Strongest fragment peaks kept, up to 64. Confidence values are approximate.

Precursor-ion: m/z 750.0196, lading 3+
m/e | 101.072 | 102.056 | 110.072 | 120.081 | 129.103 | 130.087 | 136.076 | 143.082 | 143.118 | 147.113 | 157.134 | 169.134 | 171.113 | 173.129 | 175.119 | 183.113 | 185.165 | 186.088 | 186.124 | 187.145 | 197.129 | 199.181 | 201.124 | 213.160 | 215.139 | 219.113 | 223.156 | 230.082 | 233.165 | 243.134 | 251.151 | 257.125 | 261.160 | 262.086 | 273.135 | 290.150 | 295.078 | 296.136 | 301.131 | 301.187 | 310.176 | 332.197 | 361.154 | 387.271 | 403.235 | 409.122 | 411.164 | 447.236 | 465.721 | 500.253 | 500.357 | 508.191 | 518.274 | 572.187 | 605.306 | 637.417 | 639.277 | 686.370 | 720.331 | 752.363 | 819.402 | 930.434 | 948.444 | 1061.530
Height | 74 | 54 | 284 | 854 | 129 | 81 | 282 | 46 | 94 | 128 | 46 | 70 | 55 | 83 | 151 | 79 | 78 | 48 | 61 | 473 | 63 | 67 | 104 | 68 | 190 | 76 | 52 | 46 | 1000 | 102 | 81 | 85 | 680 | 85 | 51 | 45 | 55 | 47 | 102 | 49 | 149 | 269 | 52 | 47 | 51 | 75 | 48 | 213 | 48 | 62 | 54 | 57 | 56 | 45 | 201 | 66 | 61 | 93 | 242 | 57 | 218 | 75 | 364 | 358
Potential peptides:
1) LFAANYM(ox)M(ox)NVIEVDSAHYK: almost certain, 99%
Mods: oxidation on M7 and oxidation on M8 | Precursor mass error: +1.3 ppm | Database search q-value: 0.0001 | Protein: E3 ubiquitin-protein ligase DTX3L (DTX3L, Q8TDB6) | Organism: Homo sapiens
Peak identities: 102.06 is immonium E, 110.07 is immonium H, 120.08 is immonium F, 129.10 is y1-H2O, 130.09 is y1-NH3, 136.08 is immonium Y, 143.08 is internal AA, 147.11 is y1, 185.17 is internal VI-CO, 186.09 is internal AN, 213.16 is internal VI, 215.14 is internal IE-CO, 219.11 is internal FA, 233.17 is a2, 243.13 is internal IE, 257.13 is internal AAN, 261.16 is b2, 262.09 is internal M(ox)N, 273.14 is internal HY-CO, 290.15 is internal FAA, 295.08 is internal M(ox)M(ox), 296.14 is internal SAH, 301.13 is internal HY, 310.18 is y2, 332.20 is b3, 361.15 is internal M(ox)NV, 403.24 is b4, 409.12 is internal M(ox)M(ox)N, 411.16 is internal DSAH, 447.24 is y3, 465.72 is y8-H2O++, 500.25 is b5-NH3, 508.19 is internal M(ox)M(ox)NV, 518.27 is y4, 572.19 is internal NYM(ox)M(ox), 605.31 is y5, 720.33 is y6, 819.40 is y7, 930.43 is y8-H2O, 948.44 is y8, 1061.53 is y9

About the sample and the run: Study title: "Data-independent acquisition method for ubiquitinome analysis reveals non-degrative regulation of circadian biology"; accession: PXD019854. Species sampled: Homo sapiens. Sample details: strain: U2OS; material: cells; treatment: MG132 (proteasome inhibitor); dose: 10 µM; time: 4 h; medium: DMEM with 10% fetal bovine serum; extract: diGly (K-ε-GG) antibody enrichment; fraction: pool P2. Protease used: trypsin. Instrument: Q Exactive; fragmentation: HCD.